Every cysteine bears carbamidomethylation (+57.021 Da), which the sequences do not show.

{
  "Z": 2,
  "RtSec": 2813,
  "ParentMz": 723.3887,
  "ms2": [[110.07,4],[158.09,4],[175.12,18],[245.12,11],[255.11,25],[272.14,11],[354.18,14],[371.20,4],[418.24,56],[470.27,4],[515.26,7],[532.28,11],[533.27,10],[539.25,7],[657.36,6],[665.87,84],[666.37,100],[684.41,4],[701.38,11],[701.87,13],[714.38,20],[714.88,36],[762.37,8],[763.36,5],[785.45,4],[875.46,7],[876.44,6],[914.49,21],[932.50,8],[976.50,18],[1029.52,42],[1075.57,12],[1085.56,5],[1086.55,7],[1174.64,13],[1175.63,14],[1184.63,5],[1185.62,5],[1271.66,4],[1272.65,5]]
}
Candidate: DRVVTLTENGVSR 99%
Mods: none
Molecular formula: C59H104N20O22
Species: Dehalobacter restrictus
Order not shown by the fragments: none
Peak identities:
- y(1), 175.12
- y(4), 418.24
- y(5), 532.28
- y(7), 762.37
- y(8), 875.46
- y(9), 976.50
- y(10), 1075.57
- y(11), 1174.64
- y(12)++, 665.87
- b(2), 272.14
- b(3), 371.20
- b(4), 470.27
- b(6), 684.41
- b(7), 785.45
- b(8), 914.49
- b(10), 1085.56
- b(11), 1184.63
- b(12), 1271.66
- y(1)-NH3, 158.09
- y(2)-NH3, 245.12
- y(5)-NH3, 515.26
- y(12)-NH3++, 657.36
- b(2)-NH3, 255.11
- b(3)-NH3, 354.18
- p-H2O++, 714.38
- p-NH3++, 714.88
- y(12)++ isotope, 666.37
- b(11) isotope, 1185.62

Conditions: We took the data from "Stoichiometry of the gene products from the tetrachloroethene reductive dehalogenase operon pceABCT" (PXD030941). The sample was obtained from Dehalobacter restrictus. The protease here was trypsin. The fragmentation method was HCD, and the measurements were made on Orbitrap Exploris 480.